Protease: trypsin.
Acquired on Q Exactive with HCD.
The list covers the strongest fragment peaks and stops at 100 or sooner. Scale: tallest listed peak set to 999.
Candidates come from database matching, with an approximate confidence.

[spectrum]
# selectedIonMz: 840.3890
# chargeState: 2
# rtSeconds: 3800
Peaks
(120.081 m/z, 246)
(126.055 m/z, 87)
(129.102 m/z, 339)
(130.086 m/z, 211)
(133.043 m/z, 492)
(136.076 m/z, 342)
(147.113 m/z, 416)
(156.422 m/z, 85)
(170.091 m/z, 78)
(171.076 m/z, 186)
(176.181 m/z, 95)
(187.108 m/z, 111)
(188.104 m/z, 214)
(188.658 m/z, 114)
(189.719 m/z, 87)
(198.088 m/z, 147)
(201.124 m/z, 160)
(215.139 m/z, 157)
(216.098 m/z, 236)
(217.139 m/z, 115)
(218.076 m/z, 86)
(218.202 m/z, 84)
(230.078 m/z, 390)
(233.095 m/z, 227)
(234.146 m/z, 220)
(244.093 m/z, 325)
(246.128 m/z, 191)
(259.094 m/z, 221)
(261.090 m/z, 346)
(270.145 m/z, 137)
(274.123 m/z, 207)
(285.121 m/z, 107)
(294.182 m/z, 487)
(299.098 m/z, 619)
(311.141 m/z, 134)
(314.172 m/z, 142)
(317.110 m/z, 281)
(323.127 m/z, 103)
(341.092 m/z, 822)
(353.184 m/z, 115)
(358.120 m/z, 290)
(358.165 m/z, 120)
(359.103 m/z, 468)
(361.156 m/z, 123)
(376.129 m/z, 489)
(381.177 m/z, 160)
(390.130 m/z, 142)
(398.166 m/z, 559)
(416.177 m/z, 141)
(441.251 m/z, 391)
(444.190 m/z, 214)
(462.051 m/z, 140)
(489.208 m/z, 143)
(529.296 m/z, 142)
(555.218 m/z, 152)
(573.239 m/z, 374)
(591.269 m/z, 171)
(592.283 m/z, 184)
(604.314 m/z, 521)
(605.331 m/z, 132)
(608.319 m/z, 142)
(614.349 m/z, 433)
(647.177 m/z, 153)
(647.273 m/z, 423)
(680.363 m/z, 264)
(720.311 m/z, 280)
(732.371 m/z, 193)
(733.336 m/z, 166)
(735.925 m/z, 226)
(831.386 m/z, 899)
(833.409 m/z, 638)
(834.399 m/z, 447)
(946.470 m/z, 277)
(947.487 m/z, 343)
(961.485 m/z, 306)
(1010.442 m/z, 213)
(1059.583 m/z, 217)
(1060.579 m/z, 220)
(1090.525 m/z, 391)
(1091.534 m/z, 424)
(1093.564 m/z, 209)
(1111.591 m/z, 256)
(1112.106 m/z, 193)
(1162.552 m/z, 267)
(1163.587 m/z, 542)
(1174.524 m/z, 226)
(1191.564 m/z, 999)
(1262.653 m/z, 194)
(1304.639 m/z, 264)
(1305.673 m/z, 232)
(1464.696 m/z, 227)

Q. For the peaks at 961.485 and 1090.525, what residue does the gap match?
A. The gap amounts to 129.040; the matching residue is glutamate (E) at residue mass 129.043.

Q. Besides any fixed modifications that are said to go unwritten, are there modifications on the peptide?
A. Yes, this peptide has carbamidomethylation on C3.

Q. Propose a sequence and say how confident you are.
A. QSC[Carbamidomethyl]ITEQTQYFFK
Assignment confidence: almost certain

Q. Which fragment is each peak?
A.
120.08  Imm-F
129.10  y1-18
130.09  y1-17
133.04  Imm-C(cam)
136.08  Imm-Y
147.11  y1
188.10  a2
198.09  b2-18
216.10  b2
294.18  y2
358.12  b3-18
359.10  b3-17
361.16  int(SC[Carbamidomethyl]I)
376.13  b3
441.25  y3
489.21  b4
573.24  b5-17
604.31  y4
732.37  y5
831.39  parent-18^2
833.41  y6
961.49  y7
1090.53  y8
1091.53  y8 M+1
1174.52  y9-17
1191.56  y9
1304.64  y10
1464.70  y11

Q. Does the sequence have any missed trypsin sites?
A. It has none.